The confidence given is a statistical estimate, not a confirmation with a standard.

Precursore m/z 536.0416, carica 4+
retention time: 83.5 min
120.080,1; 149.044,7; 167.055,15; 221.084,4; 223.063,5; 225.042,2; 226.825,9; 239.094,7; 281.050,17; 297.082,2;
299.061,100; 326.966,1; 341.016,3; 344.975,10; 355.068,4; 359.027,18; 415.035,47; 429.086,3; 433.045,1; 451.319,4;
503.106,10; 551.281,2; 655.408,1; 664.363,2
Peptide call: (tmtpro)-MDLVSVSTDYAGFK(tmtpro) (0.90)
PTMs: a TMTpro tag on the N-terminus and a TMTpro tag on K14 | Error: +0.1 ppm | Matched intensity: 4% | Backbone bonds with an ion: 4 of 13 | From protein: enoyl-CoA hydratase (Bd1836, Q6MM12) | Position in protein: 383-396 | Precursor neutral mass: 2140.137 Da | Order not shown by the fragments: M1-D2, V4-A11, G12-F13
Fragment matches: 451.319 = y1, 664.363 = b3, 551.281 = b2, 655.408 = y3, 120.080 = F immonium

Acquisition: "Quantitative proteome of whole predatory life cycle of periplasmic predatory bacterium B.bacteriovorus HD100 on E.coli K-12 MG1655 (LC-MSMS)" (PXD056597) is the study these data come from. The sample comes from Bdellovibrio bacteriovorus HD100. The protease used was trypsin. Data were collected on Orbitrap Fusion Lumos.